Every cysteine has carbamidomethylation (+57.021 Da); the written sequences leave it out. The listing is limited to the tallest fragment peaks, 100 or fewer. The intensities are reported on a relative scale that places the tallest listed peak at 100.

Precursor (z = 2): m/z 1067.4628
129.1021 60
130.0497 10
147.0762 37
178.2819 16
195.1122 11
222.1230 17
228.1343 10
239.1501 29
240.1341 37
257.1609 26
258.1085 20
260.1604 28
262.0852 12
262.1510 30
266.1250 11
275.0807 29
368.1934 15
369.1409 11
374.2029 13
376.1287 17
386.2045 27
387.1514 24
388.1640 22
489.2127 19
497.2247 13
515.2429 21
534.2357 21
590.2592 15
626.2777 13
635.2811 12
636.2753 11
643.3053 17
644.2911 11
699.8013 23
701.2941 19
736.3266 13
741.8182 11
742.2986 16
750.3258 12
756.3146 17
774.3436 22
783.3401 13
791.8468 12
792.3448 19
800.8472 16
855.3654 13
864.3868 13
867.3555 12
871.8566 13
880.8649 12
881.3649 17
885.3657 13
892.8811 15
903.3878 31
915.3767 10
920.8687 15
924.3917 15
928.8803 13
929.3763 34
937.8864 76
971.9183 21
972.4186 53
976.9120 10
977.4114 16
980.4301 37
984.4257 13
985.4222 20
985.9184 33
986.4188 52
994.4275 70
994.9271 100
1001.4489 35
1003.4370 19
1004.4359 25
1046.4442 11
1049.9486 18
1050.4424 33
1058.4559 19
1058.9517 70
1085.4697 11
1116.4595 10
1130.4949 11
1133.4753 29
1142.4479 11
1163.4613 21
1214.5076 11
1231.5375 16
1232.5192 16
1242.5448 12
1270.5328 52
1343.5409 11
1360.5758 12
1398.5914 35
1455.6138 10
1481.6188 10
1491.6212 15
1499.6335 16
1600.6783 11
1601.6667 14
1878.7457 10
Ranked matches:
1. KQEEQMETEHQTTCNLQ - confident
Modifications: only the fixed ones | Monoisotopic mass: 2132.9103 Da | Bonds covered: 15 of 16 | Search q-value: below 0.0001 | Organism: Mus musculus | Order taken from the database: K1-Q2
What each peak is: y1-NH3 130.0497; y1 147.0762; internal NL 228.1343; b2-H2O 239.1501; b2-NH3 240.1341; b2 257.1609; internal QE 258.1085; y2 260.1604; internal TC 262.0852; internal HQ 266.1250; internal CN 275.0807; b3-H2O 368.1934; internal QEE-H2O 369.1409; y3 374.2029; internal TCN 376.1287; b3 386.2045; internal QEE 387.1514; internal CNL 388.1640; internal TCNL 489.2127; b4 515.2429; y4 534.2357; b5-NH3 626.2777; y5 635.2811; b5 643.3053; b11^2 699.8013; y6 736.3266; b12-NH3^2 741.8182; b12^2 750.3258; b6 774.3436; b13-H2O^2 791.8468; b13-H2O^2 iso1 792.3448; b13^2 800.8472; y7 864.3868; b14-H2O^2 871.8566; b14^2 880.8649; b14^2 iso1 881.3649; b7 903.3878; b15-H2O^2 928.8803; b15-NH3^2 929.3763; b15^2 937.8864; y8-NH3 984.4257; b16-H2O^2 985.4222; b16-NH3^2 985.9184; b8-H2O 986.4188; b16^2 994.4275; b16^2 iso1 994.9271; y8 1001.4489; b8 1004.4359; prec-H2O^2 1058.4559; prec-NH3^2 1058.9517; b9-NH3 1116.4595; y9 1130.4949; b9 1133.4753; y10-NH3 1214.5076; y10 1231.5375; a10 1242.5448; b10 1270.5328; y11-NH3 1343.5409; y11 1360.5758; b11 1398.5914; b12-H2O 1481.6188; y12 1491.6212; b12 1499.6335; b13 1600.6783; y13-H2O 1601.6667

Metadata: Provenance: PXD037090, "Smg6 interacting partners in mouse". The analysed material came from Mus musculus. The sample: material: chromatoid body from testis; genotype: control (Smg6 floxed, Ngn3-Cre negative); extract: DDX4 immunoprecipitation (chromatoid body isolation). Proteolytic enzyme: trypsin. Recorded with HCD fragmentation (instrument: LTQ Orbitrap Elite).